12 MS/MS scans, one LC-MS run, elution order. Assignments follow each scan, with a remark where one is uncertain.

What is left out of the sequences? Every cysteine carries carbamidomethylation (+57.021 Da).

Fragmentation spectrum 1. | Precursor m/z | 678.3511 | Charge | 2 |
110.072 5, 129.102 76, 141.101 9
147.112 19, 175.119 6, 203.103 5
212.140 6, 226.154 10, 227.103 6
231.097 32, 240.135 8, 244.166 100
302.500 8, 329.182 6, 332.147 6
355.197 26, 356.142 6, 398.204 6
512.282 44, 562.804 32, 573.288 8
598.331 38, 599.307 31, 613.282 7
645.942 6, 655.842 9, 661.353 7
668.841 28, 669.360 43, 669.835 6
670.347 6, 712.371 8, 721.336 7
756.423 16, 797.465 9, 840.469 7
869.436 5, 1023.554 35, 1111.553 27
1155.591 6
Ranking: {"TETPEKAPQTPR picked at isotope +1": 0.99}
Mods: none | Backbone bonds with an ion: 6 of 11 | Stretches of unproven order: T1-E2, P4-E5, P8-P11
Fragment annotation:
* 175.12 = y1
* 598.33 = y5
* 669.36 = y6
* 797.47 = y7
* 1023.55 = y9
* 512.28 = y9²⁺
* 562.80 = y10²⁺
* 231.10 = b2
* 332.15 = b3
* 203.10 = a2
* 668.84 = parent-H2O²⁺
* 329.18 = int. EKA
* 355.20 = int. PEK
* 398.20 = int. APQT

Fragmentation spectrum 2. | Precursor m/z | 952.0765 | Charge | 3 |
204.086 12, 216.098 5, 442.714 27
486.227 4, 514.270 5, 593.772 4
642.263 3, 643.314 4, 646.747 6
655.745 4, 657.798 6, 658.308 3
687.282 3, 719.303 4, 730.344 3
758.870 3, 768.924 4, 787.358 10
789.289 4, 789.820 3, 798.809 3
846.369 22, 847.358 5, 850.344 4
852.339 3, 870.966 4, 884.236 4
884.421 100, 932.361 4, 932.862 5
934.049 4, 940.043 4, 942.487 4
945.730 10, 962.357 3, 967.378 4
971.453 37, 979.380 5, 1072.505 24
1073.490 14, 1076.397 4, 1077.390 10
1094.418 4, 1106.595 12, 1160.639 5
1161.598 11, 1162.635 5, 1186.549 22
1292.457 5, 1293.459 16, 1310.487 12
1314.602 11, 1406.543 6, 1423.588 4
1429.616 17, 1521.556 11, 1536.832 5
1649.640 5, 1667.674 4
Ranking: {"QSHGYNYEDSEIDGANTSPGSETTHR picked at isotope +2": 0.99}
Mods: none | Backbone bonds with an ion: 16 of 25 | Stretches of unproven order: Q1-S2, H3-N6, S10-E11, G14-A15, T23-R26
Fragment annotation:
* 514.27 = y4
* 643.31 = y5
* 730.34 = y6
* 787.36 = y7
* 884.42 = y8
* 442.71 = y8²⁺
* 971.45 = y9
* 486.23 = y9²⁺
* 1072.51 = y10
* 1186.55 = y11
* 593.77 = y11²⁺
* 1314.60 = y13
* 657.80 = y13²⁺
* 1429.62 = y14
* 216.10 = b2
* 687.28 = b6
* 850.34 = b7
* 979.38 = b8
* 1094.42 = b9
* 1310.49 = b11
* 655.75 = b11²⁺
* 1423.59 = b12
* 962.36 = b8-NH3
* 1076.40 = b9-H2O
* 1077.39 = b9-NH3
* 1292.46 = b11-H2O
* 1293.46 = b11-NH3
* 646.75 = b11-H2O²⁺
* 1406.54 = b12-NH3
* 1521.56 = b13-NH3
* 1649.64 = b15-NH3
* 932.36 = b17-H2O²⁺
* 932.86 = b17-NH3²⁺
* 945.73 = parent-NH3³⁺

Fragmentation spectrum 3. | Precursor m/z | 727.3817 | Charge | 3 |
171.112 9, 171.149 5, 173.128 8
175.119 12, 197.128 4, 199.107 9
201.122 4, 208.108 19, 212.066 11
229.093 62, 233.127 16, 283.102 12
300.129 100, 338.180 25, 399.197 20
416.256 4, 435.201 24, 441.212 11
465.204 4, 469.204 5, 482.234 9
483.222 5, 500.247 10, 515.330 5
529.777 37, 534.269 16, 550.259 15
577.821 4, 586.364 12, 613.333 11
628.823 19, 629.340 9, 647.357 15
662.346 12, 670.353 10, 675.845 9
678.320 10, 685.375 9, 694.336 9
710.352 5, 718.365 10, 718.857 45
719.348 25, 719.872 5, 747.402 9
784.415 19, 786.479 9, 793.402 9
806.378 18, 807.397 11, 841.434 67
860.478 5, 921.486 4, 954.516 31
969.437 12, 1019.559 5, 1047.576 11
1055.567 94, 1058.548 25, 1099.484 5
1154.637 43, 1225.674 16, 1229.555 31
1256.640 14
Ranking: {"TKENEDKSSISSSSLAVGLAR picked at isotope +1": 0.90}
Mods: none | Backbone bonds with an ion: 6 of 20 | Stretches of unproven order: T1-I10, S14-L15, G18-A20
Fragment annotation:
* 175.12 = y1
* 416.26 = y4
* 515.33 = y5
* 586.36 = y6
* 786.48 = y8
* 1047.58 = y11

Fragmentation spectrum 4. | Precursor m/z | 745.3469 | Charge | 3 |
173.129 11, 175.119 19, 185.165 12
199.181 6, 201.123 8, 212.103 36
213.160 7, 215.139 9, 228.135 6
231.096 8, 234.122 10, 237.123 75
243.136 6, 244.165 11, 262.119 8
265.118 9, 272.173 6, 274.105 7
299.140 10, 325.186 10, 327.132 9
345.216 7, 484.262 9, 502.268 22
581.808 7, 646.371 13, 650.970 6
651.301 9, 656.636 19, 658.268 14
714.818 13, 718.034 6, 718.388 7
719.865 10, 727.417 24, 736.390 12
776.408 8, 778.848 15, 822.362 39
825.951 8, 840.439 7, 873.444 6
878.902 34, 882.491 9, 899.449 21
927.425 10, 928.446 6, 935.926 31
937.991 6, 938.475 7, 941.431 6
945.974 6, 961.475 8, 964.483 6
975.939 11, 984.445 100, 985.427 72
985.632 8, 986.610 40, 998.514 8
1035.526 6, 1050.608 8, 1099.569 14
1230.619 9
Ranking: {"TYPNLSQLSCNNWCYRR picked at isotope +2": 0.99}
Mods: only the fixed ones | Backbone bonds with an ion: 8 of 16 | Stretches of unproven order: T1-Y2, S9-R16
Fragment annotation:
* 175.12 = y1
* 658.27 = y9²⁺
* 714.82 = y10²⁺
* 778.85 = y11²⁺
* 822.36 = y12²⁺
* 878.90 = y13²⁺
* 935.93 = y14²⁺
* 984.45 = y15²⁺
* 656.64 = y15³⁺
* 265.12 = b2
* 927.43 = y14-NH3²⁺
* 975.94 = y15-NH3²⁺
* 899.45 = b8-H2O
* 237.12 = a2
* 173.13 = int. LS-CO
* 201.12 = int. LS
* 212.10 = int. PN
* 228.14 = int. NL
* 325.19 = int. PNL

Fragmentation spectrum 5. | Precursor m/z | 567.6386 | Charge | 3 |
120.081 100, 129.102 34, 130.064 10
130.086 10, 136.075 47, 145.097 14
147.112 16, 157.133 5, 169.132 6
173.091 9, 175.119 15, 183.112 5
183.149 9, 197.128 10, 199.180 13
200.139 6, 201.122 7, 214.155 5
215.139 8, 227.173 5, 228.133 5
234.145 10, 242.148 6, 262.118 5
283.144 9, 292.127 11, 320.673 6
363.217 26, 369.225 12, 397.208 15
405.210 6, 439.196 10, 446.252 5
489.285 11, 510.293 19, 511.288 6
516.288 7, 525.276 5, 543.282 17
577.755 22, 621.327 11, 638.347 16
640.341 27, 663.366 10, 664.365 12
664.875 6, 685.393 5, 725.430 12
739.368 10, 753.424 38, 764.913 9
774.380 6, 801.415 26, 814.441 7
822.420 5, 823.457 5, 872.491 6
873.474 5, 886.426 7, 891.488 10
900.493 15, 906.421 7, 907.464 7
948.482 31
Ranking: {"TAVRDPIFYQLYSK": 0.99}
Mods: none | Precursor error: +0.4 ppm | Backbone bonds with an ion: 10 of 13 | Stretches of unproven order: T1-A2, V3-D5
Fragment annotation:
* 147.11 = y1
* 234.15 = y2
* 397.21 = y3
* 510.29 = y4
* 638.35 = y5
* 801.42 = y6
* 948.48 = y7
* 764.91 = y12²⁺
* 173.09 = b2
* 543.28 = b5
* 640.34 = b6
* 320.67 = b6²⁺
* 753.42 = b7
* 900.49 = b8
* 129.10 = y1-H2O
* 130.09 = y1-NH3
* 621.33 = y5-NH3
* 525.28 = b5-H2O
* 145.10 = a2
* 725.43 = a7
* 214.16 = int. QL-CO
* 242.15 = int. QL
* 292.13 = int. YQ
* 405.21 = int. YQL
* 439.20 = int. FYQ
* 120.08 = immonium F
* 136.08 = immonium Y

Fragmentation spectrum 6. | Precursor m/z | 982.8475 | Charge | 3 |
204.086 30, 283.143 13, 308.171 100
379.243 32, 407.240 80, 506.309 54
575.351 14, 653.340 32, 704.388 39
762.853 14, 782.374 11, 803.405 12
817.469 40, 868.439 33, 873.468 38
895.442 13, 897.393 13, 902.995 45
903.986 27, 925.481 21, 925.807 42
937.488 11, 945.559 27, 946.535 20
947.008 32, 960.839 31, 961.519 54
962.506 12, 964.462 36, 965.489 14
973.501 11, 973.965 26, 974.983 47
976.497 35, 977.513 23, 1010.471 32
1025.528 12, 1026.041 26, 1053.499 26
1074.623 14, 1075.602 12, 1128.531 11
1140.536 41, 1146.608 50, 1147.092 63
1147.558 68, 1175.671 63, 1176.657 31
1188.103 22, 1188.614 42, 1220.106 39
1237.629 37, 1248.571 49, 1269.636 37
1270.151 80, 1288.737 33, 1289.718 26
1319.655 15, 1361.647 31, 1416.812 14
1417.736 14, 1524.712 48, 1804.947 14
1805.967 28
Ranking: {"LGHVVM(+15.99)GGQSASPYQQLTEKIETLSVR picked at isotope +2": 0.99}
Mods: oxidation on M6 | Backbone bonds with an ion: 15 of 26 | Stretches of unproven order: L1-H3, G7-Q9, S10-A11, P13-Q15, T23-R27
Fragment annotation:
* 575.35 = y5
* 704.39 = y6
* 817.47 = y7
* 945.56 = y8
* 1074.62 = y9
* 1175.67 = y10
* 1288.74 = y11
* 1416.81 = y12
* 1804.95 = y15
* 903.00 = y15²⁺
* 1025.53 = y18²⁺
* 1146.61 = y21²⁺
* 1220.11 = y22²⁺
* 1269.64 = y23²⁺
* 308.17 = b3
* 407.24 = b4
* 506.31 = b5
* 653.34 = b6
* 895.44 = b9
* 1053.50 = b11
* 1140.54 = b12
* 937.49 = y16-H2O²⁺
* 973.50 = y17-NH3²⁺
* 1188.10 = y22-CH4SO²⁺
* 964.46 = b10-H2O
* 379.24 = a4
* 960.84 = parent-CH4SO³⁺
* 976.50 = parent-NH3³⁺
* 1188.61 = y22-CH4SO²⁺ 13C

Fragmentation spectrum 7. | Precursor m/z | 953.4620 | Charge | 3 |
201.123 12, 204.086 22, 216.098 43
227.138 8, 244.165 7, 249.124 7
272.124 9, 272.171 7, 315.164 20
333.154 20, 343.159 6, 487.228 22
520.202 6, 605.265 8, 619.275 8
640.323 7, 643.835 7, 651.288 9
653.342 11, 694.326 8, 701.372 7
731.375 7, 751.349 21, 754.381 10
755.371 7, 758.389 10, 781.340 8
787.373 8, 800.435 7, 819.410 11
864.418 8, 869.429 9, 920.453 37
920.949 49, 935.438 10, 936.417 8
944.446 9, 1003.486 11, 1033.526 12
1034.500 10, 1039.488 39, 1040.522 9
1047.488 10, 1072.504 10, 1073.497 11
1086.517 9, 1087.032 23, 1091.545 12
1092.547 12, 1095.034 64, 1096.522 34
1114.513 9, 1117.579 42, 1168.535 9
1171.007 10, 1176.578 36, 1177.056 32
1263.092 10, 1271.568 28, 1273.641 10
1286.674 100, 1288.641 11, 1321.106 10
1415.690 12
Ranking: {"NAFTAYPSGGPSQFTNVYSINLEHNK picked at isotope +2": 0.60}
Fragment annotation:
* 754.38 = y6
* 1117.58 = y9
* 1095.03 = y20²⁺
* 1176.58 = y21²⁺
* 333.15 = b3
* 1086.52 = y20-NH3²⁺
* 487.23 = b5-H2O
* 651.29 = b6-NH3
* 315.16 = int. TNV

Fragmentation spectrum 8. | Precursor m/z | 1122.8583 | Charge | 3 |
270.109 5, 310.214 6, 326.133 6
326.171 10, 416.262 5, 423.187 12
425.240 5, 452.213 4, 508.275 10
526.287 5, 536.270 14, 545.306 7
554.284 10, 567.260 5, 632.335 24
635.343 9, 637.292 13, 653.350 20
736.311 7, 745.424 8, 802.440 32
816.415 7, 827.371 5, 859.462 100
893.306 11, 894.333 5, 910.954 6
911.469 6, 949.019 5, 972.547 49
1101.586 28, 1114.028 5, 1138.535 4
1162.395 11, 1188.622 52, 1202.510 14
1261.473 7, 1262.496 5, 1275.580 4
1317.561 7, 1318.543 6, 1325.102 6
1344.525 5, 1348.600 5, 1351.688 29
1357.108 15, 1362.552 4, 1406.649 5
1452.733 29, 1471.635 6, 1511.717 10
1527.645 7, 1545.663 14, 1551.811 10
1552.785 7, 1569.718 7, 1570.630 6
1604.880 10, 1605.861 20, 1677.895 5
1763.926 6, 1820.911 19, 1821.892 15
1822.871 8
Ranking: {"EVDPLVYNM(+15.99)SHEDPGDVTYSEIGGLSEQIR picked at isotope +1": 0.98}
Mods: oxidation on M9 | Backbone bonds with an ion: 17 of 29 | Stretches of unproven order: E1-D3, P4-L5, N8-D13, P14-D16, Q28-R30
Fragment annotation:
* 416.26 = y3
* 545.31 = y4
* 632.34 = y5
* 745.42 = y6
* 802.44 = y7
* 859.46 = y8
* 972.55 = y9
* 1101.59 = y10
* 1188.62 = y11
* 1351.69 = y12
* 1452.73 = y13
* 1551.81 = y14
* 1820.91 = y17
* 910.95 = y17²⁺
* 1275.58 = y23²⁺
* 1357.11 = y24²⁺
* 1406.65 = y25²⁺
* 1511.72 = y27²⁺
* 554.28 = b5
* 653.35 = b6
* 816.42 = b7
* 1545.66 = b13
* 1325.10 = y24-CH4SO²⁺
* 1348.60 = y24-NH3²⁺
* 326.13 = b3-H2O
* 423.19 = b4-H2O
* 536.27 = b5-H2O
* 635.34 = b6-H2O
* 1527.65 = b13-H2O
* 526.29 = a5
* 270.11 = int. DPG
* 310.21 = int. PLV
* 326.17 = int. DPL
* 425.24 = int. VDPL

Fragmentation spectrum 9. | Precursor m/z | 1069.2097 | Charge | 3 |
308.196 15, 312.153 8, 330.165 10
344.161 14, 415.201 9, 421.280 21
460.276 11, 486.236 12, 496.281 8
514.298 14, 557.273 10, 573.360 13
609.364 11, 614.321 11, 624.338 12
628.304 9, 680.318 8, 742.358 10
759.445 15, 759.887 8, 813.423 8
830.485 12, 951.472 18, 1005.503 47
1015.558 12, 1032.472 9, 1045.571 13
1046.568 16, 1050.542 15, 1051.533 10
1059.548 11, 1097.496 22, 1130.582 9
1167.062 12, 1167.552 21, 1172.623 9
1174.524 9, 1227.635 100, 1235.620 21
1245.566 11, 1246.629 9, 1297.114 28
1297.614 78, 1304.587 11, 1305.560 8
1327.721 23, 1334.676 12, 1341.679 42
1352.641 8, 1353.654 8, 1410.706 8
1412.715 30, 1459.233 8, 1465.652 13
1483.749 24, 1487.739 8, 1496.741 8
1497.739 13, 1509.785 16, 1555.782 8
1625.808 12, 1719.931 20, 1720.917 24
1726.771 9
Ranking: {"SDKYSVTGIVNAPVM(+15.99)AAAANPDNAAWIELAK picked at isotope +2": 0.98}
Mods: oxidation on M15 | Backbone bonds with an ion: 15 of 30 | Stretches of unproven order: S1-V6, T7-I9, N11-A12, P13-M15, N23-A24, E28-K31
Fragment annotation:
* 460.28 = y4
* 573.36 = y5
* 759.45 = y6
* 830.49 = y7
* 1015.56 = y9
* 1130.58 = y10
* 1227.64 = y11
* 614.32 = y11²⁺
* 1341.68 = y12
* 1412.72 = y13
* 1483.75 = y14
* 1625.81 = y16
* 813.42 = y16²⁺
* 680.32 = b6
* 951.47 = b9
* 1050.54 = b10
* 1235.62 = b12
* 557.27 = y10-NH3²⁺
* 344.16 = int. PVM(+15.99)
* 415.20 = int. APVM(+15.99)
* 486.24 = int. PVM(+15.99)AA

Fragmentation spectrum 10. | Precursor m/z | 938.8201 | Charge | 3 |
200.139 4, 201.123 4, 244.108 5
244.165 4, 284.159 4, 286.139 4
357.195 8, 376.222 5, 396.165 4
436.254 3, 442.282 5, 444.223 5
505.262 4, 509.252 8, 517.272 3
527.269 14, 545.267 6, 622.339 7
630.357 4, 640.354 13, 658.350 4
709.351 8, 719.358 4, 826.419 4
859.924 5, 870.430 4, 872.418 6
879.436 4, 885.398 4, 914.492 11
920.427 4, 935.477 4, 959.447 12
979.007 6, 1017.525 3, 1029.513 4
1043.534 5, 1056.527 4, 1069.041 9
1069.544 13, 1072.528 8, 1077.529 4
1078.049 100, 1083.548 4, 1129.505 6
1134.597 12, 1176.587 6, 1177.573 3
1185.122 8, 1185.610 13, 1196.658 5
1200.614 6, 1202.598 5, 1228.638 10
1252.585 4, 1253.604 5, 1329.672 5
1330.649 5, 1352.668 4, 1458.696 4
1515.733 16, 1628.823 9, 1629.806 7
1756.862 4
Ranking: {"LGWSTIPTSLQLGEEKLSYGFEGTAK picked at isotope +2": 0.99}
Mods: none | Backbone bonds with an ion: 19 of 25 | Stretches of unproven order: L1-W3, G20-F21, G23-K26
Fragment annotation:
* 376.22 = y4
* 505.26 = y5
* 709.35 = y7
* 872.42 = y8
* 959.45 = y9
* 1072.53 = y10
* 1200.61 = y11
* 1329.67 = y12
* 1458.70 = y13
* 1515.73 = y14
* 1628.82 = y15
* 1756.86 = y16
* 935.48 = y17²⁺
* 979.01 = y18²⁺
* 1029.51 = y19²⁺
* 1078.05 = y20²⁺
* 1134.60 = y21²⁺
* 1185.12 = y22²⁺
* 1228.64 = y23²⁺
* 357.20 = b3
* 444.22 = b4
* 545.27 = b5
* 658.35 = b6
* 200.14 = y2-H2O
* 201.12 = y2-NH3
* 870.43 = y16-NH3²⁺
* 1069.04 = y20-H2O²⁺
* 1069.54 = y20-NH3²⁺
* 1176.59 = y22-NH3²⁺
* 527.27 = b5-H2O
* 640.35 = b6-H2O
* 1043.53 = b19-H2O²⁺
* 630.36 = a6
* 244.11 = int. GW
* 286.14 = int. PTS

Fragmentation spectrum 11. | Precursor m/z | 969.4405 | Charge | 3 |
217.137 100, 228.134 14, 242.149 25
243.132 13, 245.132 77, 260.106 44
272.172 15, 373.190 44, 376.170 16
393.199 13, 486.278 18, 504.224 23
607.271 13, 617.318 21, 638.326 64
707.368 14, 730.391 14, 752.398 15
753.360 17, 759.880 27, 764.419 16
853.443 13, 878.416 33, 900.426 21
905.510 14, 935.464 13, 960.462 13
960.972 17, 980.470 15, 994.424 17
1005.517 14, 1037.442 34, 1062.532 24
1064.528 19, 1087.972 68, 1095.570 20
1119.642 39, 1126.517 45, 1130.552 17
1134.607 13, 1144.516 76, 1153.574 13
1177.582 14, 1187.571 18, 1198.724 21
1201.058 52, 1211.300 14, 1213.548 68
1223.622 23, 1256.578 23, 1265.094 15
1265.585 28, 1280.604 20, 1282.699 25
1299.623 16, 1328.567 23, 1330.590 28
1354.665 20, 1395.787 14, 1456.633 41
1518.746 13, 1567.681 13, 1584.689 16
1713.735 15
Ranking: {"MLMQLLTSCLEQGADSPEFDGYRDK picked at isotope +2": 0.90}
Mods: only the fixed ones | Backbone bonds with an ion: 15 of 24 | Stretches of unproven order: M1-L2, S8-L10, G13-A14, P17-E18, G21-K25
Fragment annotation:
* 638.33 = y5
* 753.36 = y6
* 900.43 = y7
* 1126.52 = y9
* 1213.55 = y10
* 607.27 = y10²⁺
* 1328.57 = y11
* 1456.63 = y13
* 1584.69 = y14
* 1713.74 = y15
* 1037.44 = y18²⁺
* 1087.97 = y19²⁺
* 1144.52 = y20²⁺
* 1201.06 = y21²⁺
* 1265.09 = y22²⁺
* 1330.59 = y23²⁺
* 245.13 = b2
* 376.17 = b3
* 504.22 = b4
* 617.32 = b5
* 730.39 = b6
* 1567.68 = y14-NH3
* 1256.58 = y22-NH3²⁺
* 217.14 = a2
* 242.15 = int. QL
* 243.13 = int. LE
* 260.11 = int. MQ
* 373.19 = int. LMQ
* 486.28 = int. LMQL
* 1265.59 = y22²⁺ 13C

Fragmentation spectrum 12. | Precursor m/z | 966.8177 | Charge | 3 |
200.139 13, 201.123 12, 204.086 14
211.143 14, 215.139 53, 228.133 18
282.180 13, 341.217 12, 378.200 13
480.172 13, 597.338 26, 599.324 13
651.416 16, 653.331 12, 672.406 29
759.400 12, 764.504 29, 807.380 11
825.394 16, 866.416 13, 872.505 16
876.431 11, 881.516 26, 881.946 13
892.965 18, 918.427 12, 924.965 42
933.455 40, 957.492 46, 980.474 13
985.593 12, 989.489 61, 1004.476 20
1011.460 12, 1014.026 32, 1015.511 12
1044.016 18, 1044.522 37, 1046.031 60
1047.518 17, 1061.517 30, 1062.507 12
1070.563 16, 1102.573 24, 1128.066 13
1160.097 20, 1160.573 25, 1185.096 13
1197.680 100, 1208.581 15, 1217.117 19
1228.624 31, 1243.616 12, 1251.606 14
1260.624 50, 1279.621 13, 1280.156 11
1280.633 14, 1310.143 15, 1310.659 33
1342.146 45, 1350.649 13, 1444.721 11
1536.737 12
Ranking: {"TLYSNDLLESFM(+15.99)SAIRDQSLPPLDR picked at isotope +1": 0.90}
Mods: oxidation on M12 | Backbone bonds with an ion: 9 of 24 | Stretches of unproven order: T1-L2, S10-L20, P21-R25
Fragment annotation:
* 597.34 = y5
* 924.97 = y16²⁺
* 989.49 = y17²⁺
* 1046.03 = y18²⁺
* 1102.57 = y19²⁺
* 1160.10 = y20²⁺
* 1217.12 = y21²⁺
* 1260.62 = y22²⁺
* 1342.15 = y23²⁺
* 215.14 = b2
* 378.20 = b3
* 807.38 = b7
* 892.97 = y16-CH4SO²⁺
* 957.49 = y17-CH4SO²⁺
* 980.47 = y17-H2O²⁺
* 1014.03 = y18-CH4SO²⁺
* 1208.58 = y21-NH3²⁺
* 1228.62 = y22-CH4SO²⁺
* 1251.61 = y22-H2O²⁺
* 480.17 = int. YSND

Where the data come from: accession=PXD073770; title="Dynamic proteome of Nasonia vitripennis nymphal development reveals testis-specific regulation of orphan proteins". The material is from Nasonia vitripennis. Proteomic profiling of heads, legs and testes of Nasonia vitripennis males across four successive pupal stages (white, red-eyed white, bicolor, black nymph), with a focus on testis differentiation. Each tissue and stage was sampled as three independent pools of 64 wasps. The digest was prepared with trypsin. Spectrometer: Q Exactive HF.